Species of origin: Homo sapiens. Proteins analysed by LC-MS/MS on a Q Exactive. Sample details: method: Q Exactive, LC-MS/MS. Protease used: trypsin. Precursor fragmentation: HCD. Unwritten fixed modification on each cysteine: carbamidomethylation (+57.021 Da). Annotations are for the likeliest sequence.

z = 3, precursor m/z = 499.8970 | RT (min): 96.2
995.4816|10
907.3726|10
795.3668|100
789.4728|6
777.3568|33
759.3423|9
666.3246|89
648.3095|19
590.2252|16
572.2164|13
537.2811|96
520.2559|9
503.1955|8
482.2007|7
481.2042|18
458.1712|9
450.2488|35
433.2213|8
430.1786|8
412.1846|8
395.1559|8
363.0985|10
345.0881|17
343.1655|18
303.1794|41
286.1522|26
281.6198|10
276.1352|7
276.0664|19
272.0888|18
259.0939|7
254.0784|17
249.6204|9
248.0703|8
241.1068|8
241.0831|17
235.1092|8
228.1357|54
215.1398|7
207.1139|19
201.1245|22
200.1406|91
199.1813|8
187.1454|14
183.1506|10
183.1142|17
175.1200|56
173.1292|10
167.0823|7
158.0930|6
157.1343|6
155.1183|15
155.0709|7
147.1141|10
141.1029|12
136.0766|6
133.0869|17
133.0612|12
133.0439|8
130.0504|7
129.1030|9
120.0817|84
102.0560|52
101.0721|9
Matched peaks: [(175.12, "y1"), (303.18, "y2"), (450.25, "y3"), (537.28, "y4"), (666.32, "y5"), (795.37, "y6"), (995.48, "y8"), (228.14, "b2"), (343.17, "b3"), (503.20, "b4"), (590.23, "b5"), (158.09, "y1-NH3"), (286.15, "y2-NH3"), (433.22, "y3-NH3"), (520.26, "y4-NH3"), (648.31, "y5-H2O"), (777.36, "y6-H2O"), (572.22, "b5-H2O"), (200.14, "a2"), (173.13, "SI-CO internal"), (183.11, "SI-H2O internal"), (201.12, "SI internal"), (207.11, "SF-CO internal"), (235.11, "SF internal"), (241.08, "EE-H2O internal"), (248.07, "CS internal"), (259.09, "EE internal"), (276.07, "N[Deamidated]C internal"), (276.14, "FQ internal"), (345.09, "N[Deamidated]CS-H2O internal"), (363.10, "N[Deamidated]CS internal"), (101.07, "immonium Q"), (102.06, "immonium E"), (120.08, "immonium F"), (133.04, "immonium C(cam)")]
Top hit: NIN[Deamidated]CSIEESFQR (confidence 90%); or N[Deamidated]INCSIEESFQR (confidence 5%)
Too few site-determining ions to place the modification firmly.
Mods: deamidation on N3; Calculated monoisotopic mass: 1496.6566 Da; Share of listed intensity explained: 78%; Bond coverage: 10 of 11; Source protein: Hydroxymethylglutaryl-CoA lyase, mitochondrial (HMGCL, P35914); Location: 138-149; Species: Homo sapiens; Observed mass: 1496.669 Da; Residues the ladder does not order: N1-I2